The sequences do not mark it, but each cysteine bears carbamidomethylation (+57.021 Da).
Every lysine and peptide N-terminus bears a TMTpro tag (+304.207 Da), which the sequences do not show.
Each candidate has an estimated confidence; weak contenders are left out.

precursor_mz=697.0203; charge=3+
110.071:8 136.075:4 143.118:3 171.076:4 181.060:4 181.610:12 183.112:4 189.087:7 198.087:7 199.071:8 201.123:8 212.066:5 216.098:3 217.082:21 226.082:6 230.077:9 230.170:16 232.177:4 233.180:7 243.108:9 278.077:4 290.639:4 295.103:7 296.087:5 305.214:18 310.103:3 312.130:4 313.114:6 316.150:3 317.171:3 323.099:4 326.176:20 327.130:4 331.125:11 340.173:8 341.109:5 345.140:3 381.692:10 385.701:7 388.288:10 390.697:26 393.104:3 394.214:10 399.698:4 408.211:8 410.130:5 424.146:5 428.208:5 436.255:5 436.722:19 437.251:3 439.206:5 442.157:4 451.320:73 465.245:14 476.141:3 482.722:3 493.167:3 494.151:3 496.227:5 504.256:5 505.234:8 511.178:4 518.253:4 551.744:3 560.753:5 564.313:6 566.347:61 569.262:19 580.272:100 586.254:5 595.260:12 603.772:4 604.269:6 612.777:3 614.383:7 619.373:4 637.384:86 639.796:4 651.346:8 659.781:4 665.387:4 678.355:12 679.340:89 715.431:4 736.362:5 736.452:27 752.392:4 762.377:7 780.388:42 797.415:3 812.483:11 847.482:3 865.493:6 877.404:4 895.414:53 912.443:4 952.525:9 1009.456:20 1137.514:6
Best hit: CDVTDNQSEVADK [99%]
Error: +4.8 ppm; Matched intensity: 64%; Backbone bonds with an ion: 12 of 12; Species: Homo sapiens; Residues whose order the peaks leave open: none
Peak labels: 183.112 internal-VT-H2O, 189.087 internal-TD-CO, 198.087 internal-QS-H2O, 199.071 internal-TD-H2O, 201.123 internal-VT, 216.098 internal-QS, 217.082 internal-TD, 230.077 internal-DN, 243.108 internal-NQ, 305.214 intact tag, 313.114 internal-TDN-H2O, 316.150 internal-DVT, 327.130 internal-QSE-H2O, 331.125 internal-TDN, 345.140 internal-QSE, 437.251 a1, 451.320 y1, 465.245 b1, 566.347 y2, 580.272 b2, 619.373 y3-H2O, 637.384 y3, 651.346 a3, 679.340 b3, 736.452 y4, 752.392 a4, 762.377 b4-H2O, 780.388 b4, 847.482 y5-H2O, 865.493 y5, 877.404 b5-H2O, 895.414 b5, 952.525 y6, 1009.456 b6, 1137.514 b7

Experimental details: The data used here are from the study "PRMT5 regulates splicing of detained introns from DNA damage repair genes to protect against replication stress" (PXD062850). Sample organism: Homo sapiens. The study asks why Merkel cell carcinoma cells are sensitive to PRMT5 inhibition. Cells were treated with a PRMT5 inhibitor for 4, 8 or 12 days and profiled by multiplexed TMT proteomics, alongside CRISPR screening and transcriptome analysis of detained intron splicing. Recorded for this sample: material: Merkel cell carcinoma cells. Proteins were cut into peptides with trypsin. How were the spectra acquired? On Orbitrap Eclipse, using HCD.